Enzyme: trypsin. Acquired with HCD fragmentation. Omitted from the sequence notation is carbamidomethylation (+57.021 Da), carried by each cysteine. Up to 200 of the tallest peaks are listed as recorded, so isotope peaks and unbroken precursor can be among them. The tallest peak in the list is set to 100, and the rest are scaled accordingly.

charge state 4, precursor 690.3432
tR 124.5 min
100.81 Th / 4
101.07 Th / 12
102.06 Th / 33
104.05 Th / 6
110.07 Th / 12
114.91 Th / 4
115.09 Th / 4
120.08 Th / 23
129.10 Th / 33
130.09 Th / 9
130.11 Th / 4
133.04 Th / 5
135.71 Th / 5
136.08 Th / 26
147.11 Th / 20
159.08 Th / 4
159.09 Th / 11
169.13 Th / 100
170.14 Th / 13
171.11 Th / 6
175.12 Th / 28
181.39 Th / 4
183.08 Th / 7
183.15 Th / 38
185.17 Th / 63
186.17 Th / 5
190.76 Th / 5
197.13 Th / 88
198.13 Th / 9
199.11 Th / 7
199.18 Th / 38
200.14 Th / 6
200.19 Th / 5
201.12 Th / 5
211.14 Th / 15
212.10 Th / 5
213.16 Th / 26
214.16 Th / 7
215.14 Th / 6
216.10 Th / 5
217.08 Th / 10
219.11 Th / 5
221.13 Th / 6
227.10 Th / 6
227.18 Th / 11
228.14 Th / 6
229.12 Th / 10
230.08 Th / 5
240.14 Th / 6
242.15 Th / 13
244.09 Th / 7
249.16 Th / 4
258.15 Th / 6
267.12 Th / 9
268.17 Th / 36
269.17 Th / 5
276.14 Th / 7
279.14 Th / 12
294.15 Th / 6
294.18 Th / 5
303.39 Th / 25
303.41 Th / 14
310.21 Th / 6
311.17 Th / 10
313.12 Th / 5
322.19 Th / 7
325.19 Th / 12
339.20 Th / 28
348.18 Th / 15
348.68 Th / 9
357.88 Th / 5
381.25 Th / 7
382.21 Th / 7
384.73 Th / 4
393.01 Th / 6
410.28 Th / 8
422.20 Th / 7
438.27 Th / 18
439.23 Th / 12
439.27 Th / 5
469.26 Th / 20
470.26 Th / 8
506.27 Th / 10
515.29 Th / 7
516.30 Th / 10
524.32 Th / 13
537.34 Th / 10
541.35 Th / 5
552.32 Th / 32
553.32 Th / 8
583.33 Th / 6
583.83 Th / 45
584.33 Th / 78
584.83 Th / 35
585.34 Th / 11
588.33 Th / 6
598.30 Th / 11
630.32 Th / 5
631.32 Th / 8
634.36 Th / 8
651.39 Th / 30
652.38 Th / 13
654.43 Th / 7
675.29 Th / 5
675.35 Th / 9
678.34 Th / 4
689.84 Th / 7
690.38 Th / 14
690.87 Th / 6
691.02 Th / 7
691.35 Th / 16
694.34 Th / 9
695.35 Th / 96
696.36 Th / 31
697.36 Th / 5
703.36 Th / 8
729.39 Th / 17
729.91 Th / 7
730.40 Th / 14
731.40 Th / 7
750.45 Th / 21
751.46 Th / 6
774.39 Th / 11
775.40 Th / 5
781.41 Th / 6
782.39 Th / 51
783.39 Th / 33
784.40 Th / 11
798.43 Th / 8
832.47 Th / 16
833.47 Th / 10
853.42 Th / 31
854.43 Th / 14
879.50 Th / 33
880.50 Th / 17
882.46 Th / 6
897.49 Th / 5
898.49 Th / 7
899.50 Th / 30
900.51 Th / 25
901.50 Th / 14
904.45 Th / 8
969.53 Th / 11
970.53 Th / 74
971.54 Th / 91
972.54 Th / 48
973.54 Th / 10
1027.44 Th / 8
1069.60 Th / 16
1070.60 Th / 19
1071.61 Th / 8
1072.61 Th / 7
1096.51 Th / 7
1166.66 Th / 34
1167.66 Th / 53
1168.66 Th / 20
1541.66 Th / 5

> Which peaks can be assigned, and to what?
mz,ion
175.12,y1 +R
322.19,y2 +F
469.26,y3 +F
598.30,y4 +E
695.35,y5 +P
348.18,y5 2+
782.39,y6 +S
853.42,y7 +A
1096.51,y9 +NE
1541.66,y14
212.10,b2 +NP
311.17,b3 +V
382.21,b4 +A
439.23,b5 +G
552.32,b6 +I
651.39,b7 +V
750.45,b8 +V
879.50,b9 +E
294.15,b3-NH3
422.20,b5-NH3
634.36,b7-NH3
524.32,a6
228.14,int VAG
230.08,int GGD
242.15,int AGI
244.09,int EGG
268.17,int PVA
325.19,int PVAG
339.20,int PIQ
438.27,int PVAGI
537.34,int PVAGIV
101.07,immonium Q
102.06,immonium E
120.08,immonium F
269.17,int PVA 13C
348.68,y5 2+ 13C
439.27,int PVAGI 13C
470.26,y3 13C
553.32,b6 13C
696.36,y5 13C
697.36,y5 13C2
751.46,b8 13C
783.39,y6 13C
784.40,y6 13C2
854.43,y7 13C
880.50,b9 13C

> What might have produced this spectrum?
NPVAGIVVEPIQSEGGDNEASPEFFR (confidence 0.99)